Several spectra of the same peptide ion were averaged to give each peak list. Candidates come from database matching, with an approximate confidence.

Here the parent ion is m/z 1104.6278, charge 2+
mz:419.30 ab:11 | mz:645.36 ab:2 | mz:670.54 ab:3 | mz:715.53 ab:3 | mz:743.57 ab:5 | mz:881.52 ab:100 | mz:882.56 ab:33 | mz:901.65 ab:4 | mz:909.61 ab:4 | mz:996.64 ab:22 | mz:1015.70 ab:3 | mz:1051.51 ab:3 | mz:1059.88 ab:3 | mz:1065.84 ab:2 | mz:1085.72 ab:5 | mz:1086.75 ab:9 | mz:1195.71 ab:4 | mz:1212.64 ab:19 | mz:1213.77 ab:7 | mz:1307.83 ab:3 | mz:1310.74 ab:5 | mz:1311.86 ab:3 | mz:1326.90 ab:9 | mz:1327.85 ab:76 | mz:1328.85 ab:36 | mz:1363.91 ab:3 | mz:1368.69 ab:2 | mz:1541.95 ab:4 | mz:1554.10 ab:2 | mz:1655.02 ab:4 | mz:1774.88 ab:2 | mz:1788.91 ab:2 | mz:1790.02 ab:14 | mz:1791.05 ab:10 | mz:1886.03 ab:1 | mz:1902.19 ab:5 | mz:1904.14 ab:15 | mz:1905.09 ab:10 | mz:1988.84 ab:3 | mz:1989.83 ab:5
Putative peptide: [iTRAQ8plex]-NPNLASLVVDPDFAK[iTRAQ8plex] - high
Theoretical neutral mass: 2207.2411 Da
Marked peaks: 881.52: y5; 1327.85: b10; 1328.85: b10 13C; 882.56: y5 13C; 996.64: y6; 1212.64: b9; 1790.02: y14; 419.30: b1; 1791.05: y14 13C; 1213.77: b9 13C; 1085.72: a8; 743.57: b4; 1310.74: b10-NH3; 1195.71: b9-NH3; 901.65: b6; 1311.86: b10-NH3 13C; 715.53: a4; 1307.83: y9

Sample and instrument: Sample: Arabidopsis thaliana. Method used for fragmentation: CID. Fragment m/z values are accurate only to about 0.5.